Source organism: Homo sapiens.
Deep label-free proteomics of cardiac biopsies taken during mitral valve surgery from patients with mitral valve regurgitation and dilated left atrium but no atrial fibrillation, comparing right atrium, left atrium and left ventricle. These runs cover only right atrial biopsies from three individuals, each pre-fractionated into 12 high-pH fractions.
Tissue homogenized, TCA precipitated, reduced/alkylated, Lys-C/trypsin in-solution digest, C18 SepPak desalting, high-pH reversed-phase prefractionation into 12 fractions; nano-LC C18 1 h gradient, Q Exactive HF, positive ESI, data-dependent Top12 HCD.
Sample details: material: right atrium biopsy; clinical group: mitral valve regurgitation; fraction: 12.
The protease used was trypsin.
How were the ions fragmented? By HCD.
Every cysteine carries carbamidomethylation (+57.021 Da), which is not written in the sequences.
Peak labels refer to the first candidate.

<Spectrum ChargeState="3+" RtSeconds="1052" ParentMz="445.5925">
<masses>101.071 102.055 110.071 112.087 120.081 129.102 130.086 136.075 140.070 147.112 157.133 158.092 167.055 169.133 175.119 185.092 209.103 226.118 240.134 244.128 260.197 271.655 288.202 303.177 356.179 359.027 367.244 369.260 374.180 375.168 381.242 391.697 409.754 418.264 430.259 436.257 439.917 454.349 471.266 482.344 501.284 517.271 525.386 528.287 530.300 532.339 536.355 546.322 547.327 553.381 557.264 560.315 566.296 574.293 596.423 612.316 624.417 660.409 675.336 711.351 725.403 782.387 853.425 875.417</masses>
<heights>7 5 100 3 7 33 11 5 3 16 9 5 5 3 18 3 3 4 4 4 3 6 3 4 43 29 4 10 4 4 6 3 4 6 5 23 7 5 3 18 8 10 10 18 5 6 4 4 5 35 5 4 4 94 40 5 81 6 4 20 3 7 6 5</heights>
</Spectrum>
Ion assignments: 175.119 [y1 +R] | 288.202 [y2 +L] | 517.271 [y4 +NS(fo)] | 574.293 [y5 +G] | 711.351 [y6 +H] | 356.179 [y6++] | 782.387 [y7 +A] | 391.697 [y7++] | 853.425 [y8 +A] | 369.260 [b3 +RVL] | 482.344 [b4 +I] | 553.381 [b5 +A] | 624.417 [b6 +A] | 381.242 [b7++ +H] | 409.754 [b8++ +G] | 158.092 [y1-NH3] | 557.264 [y5-NH3] | 120.081 [b2-NH3++] | 536.355 [b5-NH3] | 454.349 [a4] | 525.386 [a5] | 596.423 [a6] | 439.917 [parent-NH3+++] | 209.103 [internal AH] | 110.071 [immonium H] | 112.087 [immonium R-NH3]
Sequences that fit:
1) RVLIAAHGNS(fo)LR, 0.85
2) other, 0.15
Modifications: formylation on S10
Theoretical neutral mass: 1333.7579 Da
Precursor mass error: -1.6 ppm
Intensity explained: 66%
Bonds covered: 8 of 11
Neutral mass: 1333.756 Da
Residues the ladder does not order: R1-L3, N9-S10